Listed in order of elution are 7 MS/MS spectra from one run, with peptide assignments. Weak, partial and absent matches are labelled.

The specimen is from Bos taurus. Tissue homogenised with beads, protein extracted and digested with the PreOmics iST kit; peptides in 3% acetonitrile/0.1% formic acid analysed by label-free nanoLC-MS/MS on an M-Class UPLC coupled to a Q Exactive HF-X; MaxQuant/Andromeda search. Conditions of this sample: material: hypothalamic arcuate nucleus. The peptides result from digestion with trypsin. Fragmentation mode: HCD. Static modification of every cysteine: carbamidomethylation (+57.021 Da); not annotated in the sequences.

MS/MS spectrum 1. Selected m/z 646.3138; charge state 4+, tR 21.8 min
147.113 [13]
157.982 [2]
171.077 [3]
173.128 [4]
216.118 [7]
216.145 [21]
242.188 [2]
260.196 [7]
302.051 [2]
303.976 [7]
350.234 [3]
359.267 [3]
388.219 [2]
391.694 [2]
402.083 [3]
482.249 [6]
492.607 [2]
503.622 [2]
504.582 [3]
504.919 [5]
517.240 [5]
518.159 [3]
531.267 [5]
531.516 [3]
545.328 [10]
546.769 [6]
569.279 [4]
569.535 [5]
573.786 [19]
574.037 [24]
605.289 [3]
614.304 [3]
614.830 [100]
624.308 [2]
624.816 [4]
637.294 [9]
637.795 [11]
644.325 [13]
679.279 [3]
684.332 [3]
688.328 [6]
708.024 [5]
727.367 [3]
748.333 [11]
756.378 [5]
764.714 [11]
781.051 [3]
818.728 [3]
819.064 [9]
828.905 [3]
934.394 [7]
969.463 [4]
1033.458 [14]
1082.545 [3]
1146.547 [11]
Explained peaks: nothing assigned
Rank 1: unidentified

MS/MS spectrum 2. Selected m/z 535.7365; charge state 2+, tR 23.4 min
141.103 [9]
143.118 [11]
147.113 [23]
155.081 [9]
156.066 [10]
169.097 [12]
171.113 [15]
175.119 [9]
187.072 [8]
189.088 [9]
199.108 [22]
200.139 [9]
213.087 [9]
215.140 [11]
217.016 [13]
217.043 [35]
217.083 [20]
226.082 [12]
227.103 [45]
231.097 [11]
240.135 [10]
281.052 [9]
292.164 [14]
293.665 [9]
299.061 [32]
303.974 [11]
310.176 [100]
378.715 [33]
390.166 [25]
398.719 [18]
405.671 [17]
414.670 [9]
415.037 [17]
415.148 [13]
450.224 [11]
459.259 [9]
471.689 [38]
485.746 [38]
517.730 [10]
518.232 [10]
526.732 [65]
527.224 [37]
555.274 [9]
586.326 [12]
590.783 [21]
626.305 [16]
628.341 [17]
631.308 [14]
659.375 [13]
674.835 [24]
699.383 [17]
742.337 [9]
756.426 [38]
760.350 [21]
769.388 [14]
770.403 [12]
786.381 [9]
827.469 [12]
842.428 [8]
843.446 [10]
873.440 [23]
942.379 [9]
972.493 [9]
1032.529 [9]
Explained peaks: nothing assigned
Rank 1: no confident match

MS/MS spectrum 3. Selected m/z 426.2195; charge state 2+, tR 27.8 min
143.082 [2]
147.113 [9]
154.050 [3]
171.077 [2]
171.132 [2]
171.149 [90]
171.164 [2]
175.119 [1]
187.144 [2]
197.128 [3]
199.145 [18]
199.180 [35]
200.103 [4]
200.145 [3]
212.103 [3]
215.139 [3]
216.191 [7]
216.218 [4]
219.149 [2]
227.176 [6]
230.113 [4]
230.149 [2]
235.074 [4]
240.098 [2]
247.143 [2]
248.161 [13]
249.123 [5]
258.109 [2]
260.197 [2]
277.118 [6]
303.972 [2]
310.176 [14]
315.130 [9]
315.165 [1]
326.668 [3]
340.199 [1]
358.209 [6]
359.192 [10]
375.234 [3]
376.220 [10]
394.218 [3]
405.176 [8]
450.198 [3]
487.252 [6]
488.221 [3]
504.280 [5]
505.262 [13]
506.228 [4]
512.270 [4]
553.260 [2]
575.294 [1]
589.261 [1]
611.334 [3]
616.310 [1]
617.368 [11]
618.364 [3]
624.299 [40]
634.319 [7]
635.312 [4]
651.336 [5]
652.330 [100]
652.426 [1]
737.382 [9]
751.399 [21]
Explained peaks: nothing assigned
Rank 1: unidentified

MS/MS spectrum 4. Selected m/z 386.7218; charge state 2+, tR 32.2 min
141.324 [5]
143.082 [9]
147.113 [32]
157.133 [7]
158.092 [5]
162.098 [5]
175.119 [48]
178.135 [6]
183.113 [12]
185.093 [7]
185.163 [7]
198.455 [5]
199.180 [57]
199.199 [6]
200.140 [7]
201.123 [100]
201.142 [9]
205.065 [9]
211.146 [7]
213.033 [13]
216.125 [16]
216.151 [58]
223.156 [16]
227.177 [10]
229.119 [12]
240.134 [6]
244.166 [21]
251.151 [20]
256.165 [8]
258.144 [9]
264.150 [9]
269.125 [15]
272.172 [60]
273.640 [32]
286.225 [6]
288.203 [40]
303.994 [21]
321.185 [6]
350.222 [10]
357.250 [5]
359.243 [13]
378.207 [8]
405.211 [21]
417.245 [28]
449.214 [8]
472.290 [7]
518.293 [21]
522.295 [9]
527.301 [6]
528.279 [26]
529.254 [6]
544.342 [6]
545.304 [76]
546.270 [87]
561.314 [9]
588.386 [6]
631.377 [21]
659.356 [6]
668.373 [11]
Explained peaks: nothing assigned
Rank 1: unassigned

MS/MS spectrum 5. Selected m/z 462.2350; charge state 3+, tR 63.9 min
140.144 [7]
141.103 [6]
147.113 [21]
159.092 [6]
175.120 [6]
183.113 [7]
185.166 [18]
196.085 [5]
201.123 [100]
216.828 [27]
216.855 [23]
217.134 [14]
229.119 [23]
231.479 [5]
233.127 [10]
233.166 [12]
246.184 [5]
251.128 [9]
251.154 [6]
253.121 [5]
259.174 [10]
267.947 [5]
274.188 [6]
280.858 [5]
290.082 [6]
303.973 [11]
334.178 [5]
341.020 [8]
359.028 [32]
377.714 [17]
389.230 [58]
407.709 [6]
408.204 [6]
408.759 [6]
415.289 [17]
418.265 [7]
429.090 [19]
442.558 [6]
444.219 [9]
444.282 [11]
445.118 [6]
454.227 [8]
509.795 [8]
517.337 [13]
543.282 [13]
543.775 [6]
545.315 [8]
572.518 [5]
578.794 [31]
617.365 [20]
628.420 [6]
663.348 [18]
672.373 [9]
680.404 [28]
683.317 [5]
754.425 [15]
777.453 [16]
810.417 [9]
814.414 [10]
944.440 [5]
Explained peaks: nothing assigned
Rank 1: not identified

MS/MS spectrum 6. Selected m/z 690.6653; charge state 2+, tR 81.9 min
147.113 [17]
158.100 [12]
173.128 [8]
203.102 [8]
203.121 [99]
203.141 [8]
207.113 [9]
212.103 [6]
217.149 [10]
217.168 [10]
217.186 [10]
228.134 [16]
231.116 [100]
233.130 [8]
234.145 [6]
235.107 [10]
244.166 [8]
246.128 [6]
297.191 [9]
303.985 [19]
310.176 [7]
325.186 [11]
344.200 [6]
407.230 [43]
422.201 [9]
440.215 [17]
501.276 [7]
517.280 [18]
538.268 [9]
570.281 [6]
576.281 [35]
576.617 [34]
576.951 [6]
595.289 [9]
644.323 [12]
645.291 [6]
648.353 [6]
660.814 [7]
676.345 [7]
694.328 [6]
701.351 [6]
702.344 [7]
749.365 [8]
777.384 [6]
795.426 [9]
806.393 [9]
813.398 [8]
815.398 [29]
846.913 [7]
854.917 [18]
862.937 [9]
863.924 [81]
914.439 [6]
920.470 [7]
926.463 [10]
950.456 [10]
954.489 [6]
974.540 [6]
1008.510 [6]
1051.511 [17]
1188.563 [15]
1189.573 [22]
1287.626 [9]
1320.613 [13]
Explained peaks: nothing assigned
Rank 1: unassigned
Part of the spectrum fits: MVIPGGIDVHTHFQMPYK, 3+, precursor 690.68. Ions: 147.113 [y1], 231.116 [b2], 310.176 [y2], 344.200 [b3], 407.230 [y3], 538.268 [y4], 813.398 [y6], 950.456 [y7], 1188.563 [y9], 1287.626 [y10]

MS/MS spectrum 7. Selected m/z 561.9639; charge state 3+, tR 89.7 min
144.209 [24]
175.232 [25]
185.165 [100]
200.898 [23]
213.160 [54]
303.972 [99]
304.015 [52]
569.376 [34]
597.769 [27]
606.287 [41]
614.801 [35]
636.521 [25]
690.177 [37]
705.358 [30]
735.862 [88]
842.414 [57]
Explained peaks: nothing assigned
Rank 1: unassigned